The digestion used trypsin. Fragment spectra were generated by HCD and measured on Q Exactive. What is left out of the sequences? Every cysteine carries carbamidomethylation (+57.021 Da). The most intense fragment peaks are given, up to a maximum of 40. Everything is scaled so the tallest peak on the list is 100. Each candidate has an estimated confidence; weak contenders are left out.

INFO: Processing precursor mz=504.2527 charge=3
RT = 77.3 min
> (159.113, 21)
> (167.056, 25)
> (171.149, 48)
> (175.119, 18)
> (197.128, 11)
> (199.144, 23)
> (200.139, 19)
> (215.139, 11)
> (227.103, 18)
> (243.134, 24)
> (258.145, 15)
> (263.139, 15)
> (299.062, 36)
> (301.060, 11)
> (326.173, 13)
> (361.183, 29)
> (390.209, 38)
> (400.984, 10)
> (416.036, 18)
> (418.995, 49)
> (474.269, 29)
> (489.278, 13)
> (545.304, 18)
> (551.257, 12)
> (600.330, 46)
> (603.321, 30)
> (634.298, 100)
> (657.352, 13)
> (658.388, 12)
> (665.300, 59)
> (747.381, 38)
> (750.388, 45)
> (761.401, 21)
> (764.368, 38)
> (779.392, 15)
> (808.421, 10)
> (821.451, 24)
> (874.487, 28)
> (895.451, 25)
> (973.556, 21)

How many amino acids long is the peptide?
A total of 13 residues.

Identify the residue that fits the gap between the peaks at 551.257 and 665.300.
They sit 114.043 apart, and that matches asparagine (N) (residue mass 114.043).

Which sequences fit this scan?
LHNDANVLCLGER (prob. 0.99)

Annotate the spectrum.
175.119 y1; 361.183 y3; 474.269 y4; 551.257 b5; 634.298 y5; 665.300 b6; 747.381 y6; 764.368 b7